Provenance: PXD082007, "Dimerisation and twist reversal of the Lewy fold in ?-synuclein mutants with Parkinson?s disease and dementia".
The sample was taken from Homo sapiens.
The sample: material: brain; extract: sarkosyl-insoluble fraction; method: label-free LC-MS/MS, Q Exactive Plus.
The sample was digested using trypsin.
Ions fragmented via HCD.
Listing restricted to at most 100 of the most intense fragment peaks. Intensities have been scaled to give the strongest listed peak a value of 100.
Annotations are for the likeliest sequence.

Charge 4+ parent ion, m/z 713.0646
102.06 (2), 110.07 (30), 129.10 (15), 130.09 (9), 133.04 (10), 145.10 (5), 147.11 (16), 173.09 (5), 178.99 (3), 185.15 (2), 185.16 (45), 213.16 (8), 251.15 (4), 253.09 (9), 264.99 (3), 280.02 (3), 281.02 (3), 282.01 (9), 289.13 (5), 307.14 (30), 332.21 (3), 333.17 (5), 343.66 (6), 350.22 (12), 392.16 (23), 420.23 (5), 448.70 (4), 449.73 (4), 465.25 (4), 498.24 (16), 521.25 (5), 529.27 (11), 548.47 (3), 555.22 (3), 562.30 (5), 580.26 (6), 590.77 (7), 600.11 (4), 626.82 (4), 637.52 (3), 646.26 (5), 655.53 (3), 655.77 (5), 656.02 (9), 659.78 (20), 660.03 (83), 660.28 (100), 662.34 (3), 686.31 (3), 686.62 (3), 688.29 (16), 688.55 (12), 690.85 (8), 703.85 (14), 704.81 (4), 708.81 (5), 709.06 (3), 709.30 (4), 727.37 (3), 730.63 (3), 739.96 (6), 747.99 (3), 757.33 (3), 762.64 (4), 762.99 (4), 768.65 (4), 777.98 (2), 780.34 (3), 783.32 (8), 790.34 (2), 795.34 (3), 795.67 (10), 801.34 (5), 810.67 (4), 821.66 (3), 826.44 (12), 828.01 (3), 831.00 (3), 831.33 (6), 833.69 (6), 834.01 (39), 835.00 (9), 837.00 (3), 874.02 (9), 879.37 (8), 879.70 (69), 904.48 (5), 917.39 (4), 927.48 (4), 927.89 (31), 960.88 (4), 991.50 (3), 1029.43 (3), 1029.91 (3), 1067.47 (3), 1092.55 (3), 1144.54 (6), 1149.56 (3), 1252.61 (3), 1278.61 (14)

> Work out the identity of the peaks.
y1+ at 147.11, y2+ at 307.14, y3+ at 420.23, y4+ at 580.26, y9++ at 590.77, y15++ at 927.89, y17+++ at 709.30, y18+++ at 762.64, y19+++ at 795.67, y20+++ at 834.01, y21+++ at 879.70, y21++++ at 660.03, y22+++ at 917.39, y22++++ at 688.29, b2+ at 213.16, b3+ at 350.22, b4+ at 465.25, b8++ at 498.24, b19+++ at 757.33, y1-H2O+ at 129.10, y1-NH3+ at 130.09, y2-H2O+ at 289.13, b3-H2O+ at 332.21, a2+ at 185.16, parent-NH3++++ at 708.81, immonium E at 102.06, immonium H at 110.07, immonium C(cam) at 133.04, y21++++ isotope at 660.28, y22++++ isotope at 688.55, parent-NH3++++ isotope at 709.06

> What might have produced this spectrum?
VIHDVC[Carbamidomethyl]RN[Deamidated]GEC[Carbamidomethyl]VNDRGSYHC[Carbamidomethyl]IC[Carbamidomethyl]K
Chance of being right: 95%